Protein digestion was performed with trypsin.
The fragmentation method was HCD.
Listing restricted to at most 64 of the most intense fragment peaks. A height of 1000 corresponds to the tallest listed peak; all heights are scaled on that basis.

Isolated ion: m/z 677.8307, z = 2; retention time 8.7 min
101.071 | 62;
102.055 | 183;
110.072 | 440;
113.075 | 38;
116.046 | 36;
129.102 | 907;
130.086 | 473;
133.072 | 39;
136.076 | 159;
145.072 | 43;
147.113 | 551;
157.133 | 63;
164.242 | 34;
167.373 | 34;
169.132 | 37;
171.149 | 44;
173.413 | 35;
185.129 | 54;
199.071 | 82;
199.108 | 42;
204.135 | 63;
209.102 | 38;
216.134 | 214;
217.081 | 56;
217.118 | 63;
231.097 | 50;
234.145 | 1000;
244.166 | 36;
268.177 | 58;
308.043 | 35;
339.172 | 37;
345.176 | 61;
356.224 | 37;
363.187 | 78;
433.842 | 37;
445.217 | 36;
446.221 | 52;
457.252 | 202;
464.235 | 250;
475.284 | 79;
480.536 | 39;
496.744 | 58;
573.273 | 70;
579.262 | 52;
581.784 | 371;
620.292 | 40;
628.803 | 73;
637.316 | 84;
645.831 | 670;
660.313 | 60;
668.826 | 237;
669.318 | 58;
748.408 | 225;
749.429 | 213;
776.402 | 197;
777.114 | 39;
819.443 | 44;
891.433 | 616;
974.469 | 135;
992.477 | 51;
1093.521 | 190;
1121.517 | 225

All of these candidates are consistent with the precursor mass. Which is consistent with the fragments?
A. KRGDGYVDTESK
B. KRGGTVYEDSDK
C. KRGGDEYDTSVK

Chosen: A (KRGDGYVDTESK). b and y ion matches: 13 for A, 2 for B and 1 for C.

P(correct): 99%
Ions assigned:
ion	m/z
imm. E	102.055
y1-H2O	129.102
y1-NH3	130.086
imm. Y	136.076
y1	147.113
int(DT-H2O)	199.071
y2-H2O	216.134
int(DT)	217.081
y2-NH3	217.118
int(TE)	231.097
y2	234.145
b2-NH3	268.177
b6²⁺	339.172
y3-H2O	345.176
y3	363.187
b8²⁺	446.221
b4	457.252
y4	464.235
b9²⁺	496.744
y5	579.262
b6-NH3	660.313
prec-H2O²⁺	668.826
prec-NH3²⁺	669.318
a7	748.408
b7	776.402
b8	891.433
b9-H2O	974.469
b9	992.477
a10	1093.521
b10	1121.517